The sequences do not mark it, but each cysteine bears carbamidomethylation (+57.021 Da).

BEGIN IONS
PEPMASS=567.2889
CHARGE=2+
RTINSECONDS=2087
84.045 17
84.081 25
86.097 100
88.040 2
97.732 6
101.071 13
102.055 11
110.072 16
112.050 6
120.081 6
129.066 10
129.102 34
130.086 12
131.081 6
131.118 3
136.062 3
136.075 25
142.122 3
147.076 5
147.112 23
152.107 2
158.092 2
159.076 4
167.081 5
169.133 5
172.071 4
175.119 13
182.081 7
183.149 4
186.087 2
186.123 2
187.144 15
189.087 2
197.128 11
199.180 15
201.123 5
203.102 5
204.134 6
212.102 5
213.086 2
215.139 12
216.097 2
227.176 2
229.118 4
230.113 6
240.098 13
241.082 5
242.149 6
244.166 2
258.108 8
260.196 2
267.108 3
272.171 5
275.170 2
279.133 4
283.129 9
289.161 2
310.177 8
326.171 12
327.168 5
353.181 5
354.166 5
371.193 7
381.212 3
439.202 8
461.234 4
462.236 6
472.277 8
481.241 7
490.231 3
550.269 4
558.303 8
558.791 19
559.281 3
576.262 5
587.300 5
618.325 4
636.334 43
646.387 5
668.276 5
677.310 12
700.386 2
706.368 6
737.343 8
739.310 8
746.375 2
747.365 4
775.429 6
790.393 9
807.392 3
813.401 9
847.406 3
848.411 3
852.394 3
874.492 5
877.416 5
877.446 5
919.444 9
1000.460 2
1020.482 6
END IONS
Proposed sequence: LTELTDDQAK - firm, 99%
Error: +1.8 ppm
Explained intensity: 41%
Source protein: S-adenosylhomocysteine hydrolase-like protein 1 (Ahcyl1, Q80SW1)
Residues: 504-513
Cleavage: one end was not made by the enzyme
Order taken from the database: D7-A9
Assigned peaks: 84.045 -> E-H2O immonium, 84.081 -> K-NH3 immonium, 86.097 -> L/I immonium, 88.040 -> D immonium, 101.071 -> Q immonium, 102.055 -> E immonium, 129.102 -> y1-H2O+, 130.086 -> y1-NH3+, 147.112 -> y1+, 187.144 -> a2+, 197.128 -> b2-H2O+, 201.123 -> y2-NH3+, 215.139 -> b2+, 326.171 -> b3-H2O+, 461.234 -> y4+, 576.262 -> y5+, 677.310 -> y6+, 790.393 -> y7+, 919.444 -> y8+, 1020.482 -> y9+

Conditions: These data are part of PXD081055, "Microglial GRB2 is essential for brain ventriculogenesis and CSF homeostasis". Source organism: Mus musculus. Sample details: material: whole brain; genotype: wild type (Grb2 fl/fl control). Enzyme used for proteolysis: trypsin. Instrument = Q Exactive Plus; fragmentation = HCD.